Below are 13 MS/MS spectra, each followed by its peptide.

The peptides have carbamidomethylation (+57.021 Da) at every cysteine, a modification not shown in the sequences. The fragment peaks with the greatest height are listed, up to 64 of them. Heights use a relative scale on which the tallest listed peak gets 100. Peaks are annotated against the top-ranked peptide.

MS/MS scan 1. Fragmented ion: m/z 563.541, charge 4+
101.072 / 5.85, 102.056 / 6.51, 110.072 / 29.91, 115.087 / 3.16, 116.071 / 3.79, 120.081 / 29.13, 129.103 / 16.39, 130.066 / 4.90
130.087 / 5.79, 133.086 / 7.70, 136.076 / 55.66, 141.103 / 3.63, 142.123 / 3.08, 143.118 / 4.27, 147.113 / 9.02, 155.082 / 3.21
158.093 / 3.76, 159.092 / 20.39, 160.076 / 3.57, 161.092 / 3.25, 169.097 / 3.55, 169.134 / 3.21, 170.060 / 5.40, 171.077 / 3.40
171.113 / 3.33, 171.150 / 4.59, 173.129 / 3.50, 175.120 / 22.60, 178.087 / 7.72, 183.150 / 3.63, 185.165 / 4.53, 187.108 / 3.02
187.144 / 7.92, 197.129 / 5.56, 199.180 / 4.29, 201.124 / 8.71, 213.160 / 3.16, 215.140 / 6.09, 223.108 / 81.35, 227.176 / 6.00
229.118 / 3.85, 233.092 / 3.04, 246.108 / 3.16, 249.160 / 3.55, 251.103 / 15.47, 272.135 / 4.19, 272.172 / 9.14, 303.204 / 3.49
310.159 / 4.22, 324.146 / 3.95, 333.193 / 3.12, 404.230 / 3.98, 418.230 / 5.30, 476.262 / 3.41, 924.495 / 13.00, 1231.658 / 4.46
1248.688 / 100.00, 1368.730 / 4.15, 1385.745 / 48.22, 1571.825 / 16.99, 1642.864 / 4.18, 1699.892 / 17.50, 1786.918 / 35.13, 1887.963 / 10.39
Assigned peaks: y11 1248.688 | a2 223.108 | imm Y 136.076 | y12 1385.745 | y16 1786.918 | imm H 110.072 | imm F 120.081 | y1 175.120 | imm W 159.092 | y15 1699.892 | y13 1571.825 | b2 251.103 | y8 924.495 | y17 1887.963 | int. LT-CO 187.144 | int. LT 215.140 | int. LT-H2O 197.129 | y11-NH3 1231.658 | y14 1642.864 | y12-NH3 1368.730 | int. WH 324.146 | y1-NH3 158.093 | int. PA-CO 141.103 | int. PA 169.097 | int. PG 155.082 | int. TSG 246.108 | b2-H2O 233.092
Peptide matches:
- SYLTSGAWHPARPGVFFTTR (confident)

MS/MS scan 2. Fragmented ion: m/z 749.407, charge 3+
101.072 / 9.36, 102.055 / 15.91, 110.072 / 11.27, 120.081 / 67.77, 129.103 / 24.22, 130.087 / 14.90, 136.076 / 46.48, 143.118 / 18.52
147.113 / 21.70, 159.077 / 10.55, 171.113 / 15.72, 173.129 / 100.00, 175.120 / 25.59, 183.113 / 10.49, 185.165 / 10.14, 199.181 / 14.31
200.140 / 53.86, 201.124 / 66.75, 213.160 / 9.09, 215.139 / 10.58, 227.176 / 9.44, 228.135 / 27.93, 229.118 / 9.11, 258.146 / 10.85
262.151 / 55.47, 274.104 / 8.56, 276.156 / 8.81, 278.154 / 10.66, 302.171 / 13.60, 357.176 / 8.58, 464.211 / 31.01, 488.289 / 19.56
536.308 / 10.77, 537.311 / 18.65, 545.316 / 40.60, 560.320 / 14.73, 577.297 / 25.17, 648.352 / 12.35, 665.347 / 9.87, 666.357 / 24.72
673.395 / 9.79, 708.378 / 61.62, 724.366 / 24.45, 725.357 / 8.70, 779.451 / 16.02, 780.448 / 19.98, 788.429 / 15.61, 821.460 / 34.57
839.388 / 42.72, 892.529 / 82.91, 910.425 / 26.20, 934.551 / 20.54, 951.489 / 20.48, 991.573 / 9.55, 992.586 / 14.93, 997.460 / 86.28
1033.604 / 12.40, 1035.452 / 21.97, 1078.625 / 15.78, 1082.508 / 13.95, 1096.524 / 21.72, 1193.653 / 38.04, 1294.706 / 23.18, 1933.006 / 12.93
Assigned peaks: y6 708.378 | imm Y 136.076 | y5 545.316 | y7 821.460 | y1-H2O 129.103 | y1 147.113 | y8 934.551 | y4 488.289 | a2 143.118 | b2 171.113 | y1-NH3 130.087 | b11-H2O 1082.508 | int. ITS 302.171 | y9 1033.604 | y2 278.154 | imm Q 101.072 | int. IQD 357.176
Peptide matches:
- GITSIQDNPSSLVILYGPLMK (probable)

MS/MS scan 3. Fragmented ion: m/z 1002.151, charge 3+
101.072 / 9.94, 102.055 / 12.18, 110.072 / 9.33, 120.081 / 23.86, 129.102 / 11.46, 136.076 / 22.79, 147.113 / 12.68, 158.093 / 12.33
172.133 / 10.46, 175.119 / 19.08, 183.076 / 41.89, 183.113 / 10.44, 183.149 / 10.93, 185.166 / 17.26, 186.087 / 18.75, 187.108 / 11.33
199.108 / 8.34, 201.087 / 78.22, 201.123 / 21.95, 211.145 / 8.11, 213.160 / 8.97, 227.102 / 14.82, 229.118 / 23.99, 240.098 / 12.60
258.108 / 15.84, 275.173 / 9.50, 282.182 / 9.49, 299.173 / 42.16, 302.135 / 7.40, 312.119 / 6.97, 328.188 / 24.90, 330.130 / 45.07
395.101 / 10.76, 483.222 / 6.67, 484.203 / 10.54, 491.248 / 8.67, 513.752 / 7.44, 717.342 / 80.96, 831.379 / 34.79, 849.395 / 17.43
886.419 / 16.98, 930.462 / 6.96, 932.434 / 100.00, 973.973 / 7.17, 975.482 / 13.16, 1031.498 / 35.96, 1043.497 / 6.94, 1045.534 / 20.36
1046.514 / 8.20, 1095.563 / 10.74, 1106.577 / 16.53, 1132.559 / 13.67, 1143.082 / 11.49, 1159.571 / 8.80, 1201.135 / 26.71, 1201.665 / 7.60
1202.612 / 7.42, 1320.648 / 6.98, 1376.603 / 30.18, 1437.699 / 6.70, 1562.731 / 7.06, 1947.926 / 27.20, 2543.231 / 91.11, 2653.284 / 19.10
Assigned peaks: y9 932.434 | y7 717.342 | b3 299.173 | y10 1031.498 | y8 831.379 | y13 1376.603 | b2 186.087 | b9 886.419 | int. EAG 258.108 | y11 1132.559 | y1 147.113 | int. EAG-H2O 240.098 | a2 158.093 | imm E 102.055 | y1-H2O 129.102 | y2-NH3 187.108 | imm Q 101.072 | y3 275.173 | y5 491.248 | y6-NH3 2+ 302.135 | y15 1562.731
Peptide matches:
- NAIQSATEAACLVLSVDETVTNPESEAGK (probable)

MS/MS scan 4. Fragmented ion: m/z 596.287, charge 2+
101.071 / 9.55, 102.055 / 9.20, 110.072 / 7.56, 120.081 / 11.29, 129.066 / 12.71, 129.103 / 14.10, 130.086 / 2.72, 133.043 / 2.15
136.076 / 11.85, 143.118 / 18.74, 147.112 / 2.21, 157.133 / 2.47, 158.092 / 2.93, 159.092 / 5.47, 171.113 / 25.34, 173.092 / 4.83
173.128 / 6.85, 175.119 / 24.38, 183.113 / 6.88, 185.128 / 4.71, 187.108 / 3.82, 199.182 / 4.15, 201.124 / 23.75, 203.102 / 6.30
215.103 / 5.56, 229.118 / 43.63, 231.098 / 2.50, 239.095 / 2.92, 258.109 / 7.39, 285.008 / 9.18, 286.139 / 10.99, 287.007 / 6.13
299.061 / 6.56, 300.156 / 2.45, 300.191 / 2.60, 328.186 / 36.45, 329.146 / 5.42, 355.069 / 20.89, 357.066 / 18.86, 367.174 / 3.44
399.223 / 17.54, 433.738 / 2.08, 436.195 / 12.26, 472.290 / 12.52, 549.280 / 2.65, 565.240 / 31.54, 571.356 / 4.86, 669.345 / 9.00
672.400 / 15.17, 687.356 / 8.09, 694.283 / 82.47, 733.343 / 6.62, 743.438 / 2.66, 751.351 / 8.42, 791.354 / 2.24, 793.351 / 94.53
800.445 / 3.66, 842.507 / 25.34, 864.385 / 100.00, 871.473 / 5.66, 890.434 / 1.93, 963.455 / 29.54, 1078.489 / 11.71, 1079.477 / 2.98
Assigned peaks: y7 864.385 | y6 793.351 | y5 694.283 | b2 229.118 | b3 328.186 | y4 565.240 | y8 963.455 | int. VA 171.113 | y1 175.119 | a2 201.124 | int. VA-CO 143.118 | b4 399.223 | y3 436.195 | y9 1078.489 | int. DVA 286.139 | imm E 102.055 | int. DV 215.103 | int. DV-CO 187.108 | y1-NH3 158.092 | a3 300.191 | int. AVE 300.156 | imm C(cam) 133.043
Peptide matches:
- LDVAVEECTR (confident)

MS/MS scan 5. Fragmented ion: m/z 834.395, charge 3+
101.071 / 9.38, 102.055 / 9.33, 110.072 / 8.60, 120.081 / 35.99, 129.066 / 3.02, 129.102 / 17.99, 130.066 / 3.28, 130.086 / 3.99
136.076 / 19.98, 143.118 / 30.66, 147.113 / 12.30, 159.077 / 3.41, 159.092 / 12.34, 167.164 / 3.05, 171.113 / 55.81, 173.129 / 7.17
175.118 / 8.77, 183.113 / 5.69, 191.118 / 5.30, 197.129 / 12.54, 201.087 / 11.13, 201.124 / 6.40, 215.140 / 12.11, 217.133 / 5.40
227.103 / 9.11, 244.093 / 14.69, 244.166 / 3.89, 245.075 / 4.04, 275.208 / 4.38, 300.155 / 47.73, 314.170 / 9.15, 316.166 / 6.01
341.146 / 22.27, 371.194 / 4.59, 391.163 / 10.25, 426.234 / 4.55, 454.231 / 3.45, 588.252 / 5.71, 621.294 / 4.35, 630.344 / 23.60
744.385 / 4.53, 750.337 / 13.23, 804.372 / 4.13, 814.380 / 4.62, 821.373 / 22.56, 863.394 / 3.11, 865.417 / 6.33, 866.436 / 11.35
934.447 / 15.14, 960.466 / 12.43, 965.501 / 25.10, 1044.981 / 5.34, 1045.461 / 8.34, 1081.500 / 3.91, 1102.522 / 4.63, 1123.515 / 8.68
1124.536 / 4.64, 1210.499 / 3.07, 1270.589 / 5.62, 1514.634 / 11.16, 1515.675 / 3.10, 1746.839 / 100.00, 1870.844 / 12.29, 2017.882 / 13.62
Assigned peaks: b2 171.113 | b3 300.155 | imm F 120.081 | a2 143.118 | y5 630.344 | int. ENP 341.146 | imm Y 136.076 | y1-H2O 129.102 | y16 2017.882 | y8 960.466 | y1 147.113 | y15 1870.844 | int. FDQ 391.163 | imm Q 101.071 | imm E 102.055 | int. AEI 314.170 | y9 1123.515 | y10 1270.589 | y17 2+ 1044.981 | b10 1102.522 | y13 2+ 814.380 | y6 744.385 | y2 275.208 | y1-NH3 130.086
Peptide matches:
- VAEIAFDQIDEFYSENPEEKK (confident)

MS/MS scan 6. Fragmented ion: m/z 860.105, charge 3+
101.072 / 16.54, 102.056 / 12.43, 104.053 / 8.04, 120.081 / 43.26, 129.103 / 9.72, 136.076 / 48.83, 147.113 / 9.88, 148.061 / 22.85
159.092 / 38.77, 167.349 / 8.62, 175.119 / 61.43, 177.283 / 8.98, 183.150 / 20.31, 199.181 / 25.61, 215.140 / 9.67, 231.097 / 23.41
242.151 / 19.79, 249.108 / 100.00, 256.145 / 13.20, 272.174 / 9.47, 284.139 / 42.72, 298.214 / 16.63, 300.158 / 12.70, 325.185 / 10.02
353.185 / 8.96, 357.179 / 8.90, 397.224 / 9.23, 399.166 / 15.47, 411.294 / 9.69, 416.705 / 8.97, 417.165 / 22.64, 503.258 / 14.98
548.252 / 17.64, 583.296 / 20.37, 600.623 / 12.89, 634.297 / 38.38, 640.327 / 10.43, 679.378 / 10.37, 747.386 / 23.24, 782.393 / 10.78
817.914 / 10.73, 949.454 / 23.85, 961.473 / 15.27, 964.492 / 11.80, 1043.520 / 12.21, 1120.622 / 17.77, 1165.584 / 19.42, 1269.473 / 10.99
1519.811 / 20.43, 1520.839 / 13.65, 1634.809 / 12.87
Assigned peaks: y2 249.108 | imm W 159.092 | y2-H2O 231.097 | y1 148.061 | y4-H2O 417.165 | b13 1519.811 | b10 2+ 583.296 | b10 1165.584 | y5 548.252 | imm Q 101.072 | int. DPW 399.166 | int. LGE 300.158 | imm E 102.056 | b14 2+ 817.914 | int. PWI 397.224 | int. LQD 357.179
Peptide matches:
- DPIQRPTVEELLQDPWILGETE (probable)

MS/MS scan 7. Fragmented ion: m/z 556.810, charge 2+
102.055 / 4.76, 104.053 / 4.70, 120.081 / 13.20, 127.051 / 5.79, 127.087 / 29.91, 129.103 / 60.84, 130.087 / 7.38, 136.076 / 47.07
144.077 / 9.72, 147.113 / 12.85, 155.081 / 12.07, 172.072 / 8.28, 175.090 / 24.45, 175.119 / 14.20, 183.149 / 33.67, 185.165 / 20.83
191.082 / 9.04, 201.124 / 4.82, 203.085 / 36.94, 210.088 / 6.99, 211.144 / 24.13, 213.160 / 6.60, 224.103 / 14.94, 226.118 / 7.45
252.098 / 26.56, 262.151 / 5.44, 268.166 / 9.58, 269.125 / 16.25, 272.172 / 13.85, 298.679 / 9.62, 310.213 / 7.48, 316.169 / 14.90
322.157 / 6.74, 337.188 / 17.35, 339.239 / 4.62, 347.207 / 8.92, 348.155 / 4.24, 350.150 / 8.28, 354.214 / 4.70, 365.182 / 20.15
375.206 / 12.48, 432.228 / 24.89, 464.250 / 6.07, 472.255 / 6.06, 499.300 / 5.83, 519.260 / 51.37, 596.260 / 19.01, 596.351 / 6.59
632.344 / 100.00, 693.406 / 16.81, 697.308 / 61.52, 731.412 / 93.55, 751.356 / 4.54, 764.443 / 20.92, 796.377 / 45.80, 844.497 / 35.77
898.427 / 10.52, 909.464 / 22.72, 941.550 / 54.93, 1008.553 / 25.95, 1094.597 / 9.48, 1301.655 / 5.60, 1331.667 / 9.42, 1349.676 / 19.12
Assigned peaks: y6 632.344 | y7 731.412 | y1-H2O 129.103 | y9 941.550 | y5 519.260 | y8 844.497 | b3-NH3 252.098 | y4 432.228 | b4-NH3 365.182 | b3 269.125 | y1 147.113 | y3 375.206 | a2 144.077 | int. GPL 268.166 | b2 172.072 | int. PLV 310.213 | y1-NH3 130.087 | b5-NH3 464.250 | imm M 104.053
Peptide matches:
- NGPLVISGPMK (confident)

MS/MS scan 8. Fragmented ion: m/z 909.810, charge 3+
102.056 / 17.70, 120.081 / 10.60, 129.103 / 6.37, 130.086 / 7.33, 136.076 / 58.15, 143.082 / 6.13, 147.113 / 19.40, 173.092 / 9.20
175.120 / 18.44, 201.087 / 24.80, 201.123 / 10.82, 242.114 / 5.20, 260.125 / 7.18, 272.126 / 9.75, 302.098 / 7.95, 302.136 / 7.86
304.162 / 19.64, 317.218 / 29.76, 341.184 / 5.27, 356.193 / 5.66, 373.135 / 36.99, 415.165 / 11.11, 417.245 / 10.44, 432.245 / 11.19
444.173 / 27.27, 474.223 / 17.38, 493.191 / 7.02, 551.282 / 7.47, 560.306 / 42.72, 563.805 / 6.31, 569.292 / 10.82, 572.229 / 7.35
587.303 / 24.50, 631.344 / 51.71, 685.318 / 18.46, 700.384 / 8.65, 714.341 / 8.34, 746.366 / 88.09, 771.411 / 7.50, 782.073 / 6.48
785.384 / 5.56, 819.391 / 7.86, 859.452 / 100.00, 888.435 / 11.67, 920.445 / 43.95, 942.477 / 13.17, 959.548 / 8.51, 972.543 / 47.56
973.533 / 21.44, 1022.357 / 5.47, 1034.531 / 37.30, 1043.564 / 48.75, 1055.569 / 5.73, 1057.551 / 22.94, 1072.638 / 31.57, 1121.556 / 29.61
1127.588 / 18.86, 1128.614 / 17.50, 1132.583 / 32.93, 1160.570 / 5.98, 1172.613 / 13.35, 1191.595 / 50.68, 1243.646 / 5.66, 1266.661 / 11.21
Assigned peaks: y9 859.452 | y8 746.366 | y7 631.344 | y11 1043.564 | y10 972.543 | y6 560.306 | y3 317.218 | int. AE 201.087 | b6 587.303 | y1 147.113 | y24 2+ 1127.588 | imm E 102.056 | b5 474.223 | y12 1172.613 | b10 942.477 | b14-H2O 1266.661 | y4 432.245 | b6-H2O 569.292 | int. AEA 272.126 | b2 173.092 | b7 700.384 | int. SVD 302.136 | b8 771.411 | y1-NH3 130.086 | b3 260.125 | y1-H2O 129.103 | int. AA 143.082 | b11 1055.569 | int. IAGN 356.193 | y13 1243.646 | b4-H2O 341.184 | b3-H2O 242.114
Peptide matches:
- TASVDIIAGNIASAEAAEALIDAGADGLK (confident)

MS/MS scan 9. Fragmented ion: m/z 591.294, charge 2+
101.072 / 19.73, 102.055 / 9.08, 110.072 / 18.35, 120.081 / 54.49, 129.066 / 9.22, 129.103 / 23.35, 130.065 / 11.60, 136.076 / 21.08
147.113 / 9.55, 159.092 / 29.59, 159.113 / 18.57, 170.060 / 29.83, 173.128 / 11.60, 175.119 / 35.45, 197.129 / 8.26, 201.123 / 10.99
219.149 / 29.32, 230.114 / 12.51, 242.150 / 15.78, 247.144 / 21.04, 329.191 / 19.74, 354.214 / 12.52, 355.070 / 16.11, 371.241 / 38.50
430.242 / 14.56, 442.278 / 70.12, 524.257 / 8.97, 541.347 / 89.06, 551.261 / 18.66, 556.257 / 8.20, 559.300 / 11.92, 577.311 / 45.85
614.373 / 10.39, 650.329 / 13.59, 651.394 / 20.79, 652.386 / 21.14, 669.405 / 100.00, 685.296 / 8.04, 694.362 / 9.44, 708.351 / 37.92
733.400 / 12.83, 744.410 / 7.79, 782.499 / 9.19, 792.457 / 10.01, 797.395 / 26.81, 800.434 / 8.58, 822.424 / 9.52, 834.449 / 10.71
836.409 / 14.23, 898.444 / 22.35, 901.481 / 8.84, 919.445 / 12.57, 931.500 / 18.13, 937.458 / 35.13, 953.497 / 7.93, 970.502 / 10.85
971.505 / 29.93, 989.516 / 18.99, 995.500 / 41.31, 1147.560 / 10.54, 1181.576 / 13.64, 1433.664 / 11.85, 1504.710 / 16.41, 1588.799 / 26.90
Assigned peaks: imm F 120.081 | y8 995.500 | y1 175.119 | imm W 159.092 | y6 797.395 | y7 898.444 | imm Q 101.072 | y4 551.261 | y8-CH4SO 931.500 | precursor 1181.576 | y5 650.329 | y6-CH4SO 733.400 | y7-CH4SO 834.449
Peptide matches:
- WPTFVTM[+15.9949]QR (confident)

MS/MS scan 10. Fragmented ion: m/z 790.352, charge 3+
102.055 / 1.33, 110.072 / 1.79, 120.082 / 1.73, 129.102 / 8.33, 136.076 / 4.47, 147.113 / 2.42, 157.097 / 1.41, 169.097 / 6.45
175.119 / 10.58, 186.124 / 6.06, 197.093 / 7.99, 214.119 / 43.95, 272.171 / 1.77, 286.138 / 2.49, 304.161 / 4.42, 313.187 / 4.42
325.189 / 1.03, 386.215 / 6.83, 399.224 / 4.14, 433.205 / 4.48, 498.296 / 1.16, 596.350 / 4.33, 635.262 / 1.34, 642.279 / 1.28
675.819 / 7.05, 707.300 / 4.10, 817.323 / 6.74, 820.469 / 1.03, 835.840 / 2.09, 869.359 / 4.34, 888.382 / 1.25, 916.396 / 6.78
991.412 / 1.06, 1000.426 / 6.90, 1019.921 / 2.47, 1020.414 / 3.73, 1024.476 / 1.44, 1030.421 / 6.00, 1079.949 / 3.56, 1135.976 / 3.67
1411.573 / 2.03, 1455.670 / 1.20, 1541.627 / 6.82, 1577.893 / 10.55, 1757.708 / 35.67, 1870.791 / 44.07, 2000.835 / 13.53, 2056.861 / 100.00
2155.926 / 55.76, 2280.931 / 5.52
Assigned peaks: y17 2056.861 | y18 2155.926 | y15 1870.791 | b2 214.119 | y14 1757.708 | y1 175.119 | int. VG-CO 129.102 | b2-NH3 197.093 | y16 2+ 1000.426 | y12 1541.627 | a2 186.124 | y3 433.205 | imm Y 136.076 | b3 313.187 | y2 304.161 | y7 869.359 | int. VGEL 399.224 | y17-NH3 2+ 1020.414 | int. VGE 286.138 | y17-H2O 2+ 1019.921 | y13 2+ 835.840 | int. VG 157.097 | y5 635.262 | imm E 102.055 | y10 2+ 642.279 | y16-H2O 2+ 991.412
Peptide matches:
- VNVGELSEEEREEYASDEER (confident)

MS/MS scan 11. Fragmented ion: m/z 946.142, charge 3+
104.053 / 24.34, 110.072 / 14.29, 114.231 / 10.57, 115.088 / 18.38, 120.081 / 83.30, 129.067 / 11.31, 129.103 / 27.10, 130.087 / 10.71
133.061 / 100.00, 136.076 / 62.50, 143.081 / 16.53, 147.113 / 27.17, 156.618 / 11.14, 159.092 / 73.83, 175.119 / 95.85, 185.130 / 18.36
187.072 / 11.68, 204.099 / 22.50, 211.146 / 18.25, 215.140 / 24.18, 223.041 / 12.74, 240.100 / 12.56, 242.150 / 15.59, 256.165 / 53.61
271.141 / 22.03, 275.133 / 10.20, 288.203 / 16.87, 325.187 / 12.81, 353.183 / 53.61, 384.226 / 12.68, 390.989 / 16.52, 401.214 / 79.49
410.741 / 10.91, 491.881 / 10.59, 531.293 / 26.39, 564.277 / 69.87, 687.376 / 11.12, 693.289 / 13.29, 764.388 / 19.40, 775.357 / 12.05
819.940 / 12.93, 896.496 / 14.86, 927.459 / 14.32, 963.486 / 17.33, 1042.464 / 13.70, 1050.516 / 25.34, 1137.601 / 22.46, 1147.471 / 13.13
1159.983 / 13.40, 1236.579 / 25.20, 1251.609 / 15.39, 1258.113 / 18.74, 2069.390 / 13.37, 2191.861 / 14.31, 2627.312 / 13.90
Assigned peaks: y1 175.119 | imm F 120.081 | y3 401.214 | y4 564.277 | imm Y 136.076 | b5 531.293 | y9 1050.516 | y11 1236.579 | imm M 104.053 | b3 271.141 | y6 764.388 | a2 115.088 | int. AI 185.130 | y8 963.486 | b2 143.081 | int. QL 242.150 | b4 384.226 | int. GE 187.072
Peptide matches:
- AAQLFPDCAIVGIMLGESQASLYPER (probable)

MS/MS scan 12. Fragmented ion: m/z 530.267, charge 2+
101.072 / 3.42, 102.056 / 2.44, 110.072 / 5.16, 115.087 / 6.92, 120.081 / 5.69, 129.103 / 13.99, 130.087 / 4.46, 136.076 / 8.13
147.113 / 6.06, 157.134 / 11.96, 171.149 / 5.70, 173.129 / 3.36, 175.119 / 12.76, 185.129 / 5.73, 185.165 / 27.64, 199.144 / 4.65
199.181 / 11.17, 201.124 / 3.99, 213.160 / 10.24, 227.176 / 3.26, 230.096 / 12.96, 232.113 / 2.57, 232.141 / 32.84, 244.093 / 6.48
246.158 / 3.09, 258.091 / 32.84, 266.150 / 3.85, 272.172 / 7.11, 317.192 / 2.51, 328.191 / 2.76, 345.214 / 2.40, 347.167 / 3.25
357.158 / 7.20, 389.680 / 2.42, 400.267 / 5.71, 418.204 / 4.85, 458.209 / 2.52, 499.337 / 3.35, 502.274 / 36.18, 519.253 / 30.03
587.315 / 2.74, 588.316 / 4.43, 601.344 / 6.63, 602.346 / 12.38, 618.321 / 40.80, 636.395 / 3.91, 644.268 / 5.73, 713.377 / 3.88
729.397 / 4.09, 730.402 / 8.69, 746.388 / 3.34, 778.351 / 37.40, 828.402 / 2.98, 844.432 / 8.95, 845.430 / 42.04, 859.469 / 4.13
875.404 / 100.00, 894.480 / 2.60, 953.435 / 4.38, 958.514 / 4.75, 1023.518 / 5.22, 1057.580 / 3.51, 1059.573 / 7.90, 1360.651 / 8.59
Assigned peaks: y8 875.404 | y6 618.321 | y7 778.351 | y2 232.141 | int. PC 258.091 | y5 519.253 | int. PC-CO 230.096 | y1 175.119 | a2 157.134 | int. PCV 357.158 | int. ADG 244.093 | b2 185.129 | int. PCVTAD 644.268 | y4 418.204 | int. VT 201.124 | int. VT-CO 173.129 | y3 347.167 | int. PCVT 458.209 | y7 2+ 389.680
Peptide matches:
- LAPCVTADGR (confident)

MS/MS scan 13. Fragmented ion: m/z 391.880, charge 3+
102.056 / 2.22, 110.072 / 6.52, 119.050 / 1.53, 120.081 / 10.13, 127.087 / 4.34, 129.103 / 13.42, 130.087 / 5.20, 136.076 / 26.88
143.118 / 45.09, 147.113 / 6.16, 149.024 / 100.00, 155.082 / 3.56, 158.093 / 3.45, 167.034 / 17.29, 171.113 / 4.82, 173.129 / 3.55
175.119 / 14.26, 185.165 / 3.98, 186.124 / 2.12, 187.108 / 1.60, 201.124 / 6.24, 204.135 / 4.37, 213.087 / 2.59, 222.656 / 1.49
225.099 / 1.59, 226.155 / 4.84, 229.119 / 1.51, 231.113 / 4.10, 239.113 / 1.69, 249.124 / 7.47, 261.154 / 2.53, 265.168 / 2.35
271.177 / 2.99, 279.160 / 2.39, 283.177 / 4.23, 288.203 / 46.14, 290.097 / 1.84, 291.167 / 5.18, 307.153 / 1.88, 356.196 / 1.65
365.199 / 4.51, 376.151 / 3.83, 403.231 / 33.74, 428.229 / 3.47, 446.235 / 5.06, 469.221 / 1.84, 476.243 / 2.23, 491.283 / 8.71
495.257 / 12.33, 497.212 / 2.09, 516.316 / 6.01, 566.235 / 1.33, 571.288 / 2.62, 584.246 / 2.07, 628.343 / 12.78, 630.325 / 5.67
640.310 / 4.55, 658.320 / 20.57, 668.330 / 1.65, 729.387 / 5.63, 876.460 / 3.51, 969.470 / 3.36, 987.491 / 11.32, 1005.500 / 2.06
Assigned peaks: y2 288.203 | y3 403.231 | imm Y 136.076 | b6 658.320 | y1 175.119 | b5 495.257 | y4 516.316 | a6 630.325 | y7 2+ 446.235 | b6-H2O 640.310 | a2 127.087 | b3 283.177 | int. PDY 376.151 | b2 155.082 | y1-NH3 158.093 | y2-NH3 271.177 | b3-H2O 265.168
Peptide matches:
- GPKPDYIDLR (confident)

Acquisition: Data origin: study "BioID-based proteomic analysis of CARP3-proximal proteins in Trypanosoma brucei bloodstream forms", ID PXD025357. Derived from Trypanosoma brucei. For digestion, trypsin was used. Analysis was carried out on Q Exactive. The software merged each recognised isotope cluster into one peak at charge 1.